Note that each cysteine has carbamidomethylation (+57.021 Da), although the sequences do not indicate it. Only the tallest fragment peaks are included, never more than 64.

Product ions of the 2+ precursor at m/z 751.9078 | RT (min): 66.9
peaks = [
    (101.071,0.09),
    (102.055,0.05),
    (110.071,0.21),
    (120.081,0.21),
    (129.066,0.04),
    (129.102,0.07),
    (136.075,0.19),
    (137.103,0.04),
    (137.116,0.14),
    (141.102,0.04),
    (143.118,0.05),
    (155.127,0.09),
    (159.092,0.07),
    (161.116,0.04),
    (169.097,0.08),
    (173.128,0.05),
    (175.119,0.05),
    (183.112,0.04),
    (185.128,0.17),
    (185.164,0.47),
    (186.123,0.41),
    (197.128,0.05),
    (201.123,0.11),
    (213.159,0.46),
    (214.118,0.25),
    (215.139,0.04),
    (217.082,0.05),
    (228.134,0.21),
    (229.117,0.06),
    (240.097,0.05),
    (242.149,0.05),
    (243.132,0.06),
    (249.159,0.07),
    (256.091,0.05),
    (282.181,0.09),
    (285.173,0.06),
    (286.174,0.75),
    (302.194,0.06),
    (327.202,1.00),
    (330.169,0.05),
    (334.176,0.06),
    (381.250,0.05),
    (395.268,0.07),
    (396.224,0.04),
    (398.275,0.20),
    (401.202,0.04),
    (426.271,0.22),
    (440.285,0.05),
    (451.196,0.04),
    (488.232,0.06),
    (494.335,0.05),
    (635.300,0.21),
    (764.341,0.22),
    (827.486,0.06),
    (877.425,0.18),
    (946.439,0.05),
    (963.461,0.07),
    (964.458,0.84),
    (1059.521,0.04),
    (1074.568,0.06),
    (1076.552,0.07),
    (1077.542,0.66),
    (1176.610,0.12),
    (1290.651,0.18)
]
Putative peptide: VLNVISLEFSDTR[+10.0083] - almost certain, 99%
Molecular formula: C60[13C]6H109N13[15N]4O22
Backbone bonds with an ion: 11 of 12
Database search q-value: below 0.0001
From protein: Histone lysine demethylase PHF8 (PHF8, Q9UPP1)
Protein positions: 223-235
Species: Homo sapiens
Fragment assignments:
- 185.128: y1+
- 286.174: y2+
- 401.202: y3+
- 488.232: y4+
- 635.300: y5+
- 764.341: y6+
- 877.425: y7+
- 964.458: y8+
- 1077.542: y9+
- 1176.610: y10+
- 1290.651: y11+
- 213.159: b2+
- 327.202: b3+
- 426.271: b4+
- 946.439: y8-H2O+
- 185.164: a2+
- 398.275: a4+
- 173.128: internal IS-CO
- 183.112: internal IS-H2O
- 186.123: internal NV-CO
- 201.123: internal IS
- 214.118: internal NV
- 215.139: internal LE-CO
- 217.082: internal DT
- 228.134: internal LN
- 243.132: internal LE
- 440.285: internal LNVI
- 102.055: immonium E
- 120.081: immonium F

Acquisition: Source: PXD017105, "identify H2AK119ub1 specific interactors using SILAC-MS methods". This one is from Homo sapiens. Sample conditions: strain: HEK293T; material: nuclear extract pull-down; extract: mononucleosome pull-down, in-gel digest; bait: H2AK119ub1 mononucleosome and unmodified H2A mononucleosome mixed. The sample was digested using trypsin. Measured on Q Exactive (HCD).